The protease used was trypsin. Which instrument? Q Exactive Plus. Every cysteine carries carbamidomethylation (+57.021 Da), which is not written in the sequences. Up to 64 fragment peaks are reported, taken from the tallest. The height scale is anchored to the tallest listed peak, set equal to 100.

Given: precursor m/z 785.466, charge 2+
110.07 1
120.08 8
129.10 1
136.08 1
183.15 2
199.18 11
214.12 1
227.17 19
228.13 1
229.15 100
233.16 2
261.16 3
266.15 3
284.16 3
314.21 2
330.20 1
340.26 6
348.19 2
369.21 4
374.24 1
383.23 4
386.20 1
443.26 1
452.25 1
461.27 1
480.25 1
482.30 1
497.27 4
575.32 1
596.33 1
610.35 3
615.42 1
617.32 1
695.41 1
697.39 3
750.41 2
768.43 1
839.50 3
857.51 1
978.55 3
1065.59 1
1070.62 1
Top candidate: LLLFSPSVVNLGTPL, probability 90%
Calculated monoisotopic mass: 1568.9178 Da | Specificity: one end was not made by the enzyme | Residues whose order the peaks leave open: F4-V8, V9-N10, L11-G12, P14-L15
Ions assigned: Imm-F (120.08) | a2 (199.18) | int. VN (214.12) | b2 (227.17) | int. NL (228.13) | y2 (229.15) | int. LF-CO (233.16) | int. LF (261.16) | int. PSV-H2O (266.15) | int. PSV (284.16) | y3 (330.20) | b3 (340.26) | int. LFS (348.19) | y4-H2O (369.21) | int. LLF (374.24) | int. PSVV (383.23) | int. NLGT (386.20) | int. LLFS (461.27) | y5-H2O (482.30) | int. PSVVN (497.27) | y6-H2O (596.33) | int. PSVVNL (610.35) | y7-H2O (695.41) | b8-H2O (839.50) | b8 (857.51) | y10-H2O (978.55) | y11-H2O (1065.59) | b10 (1070.62)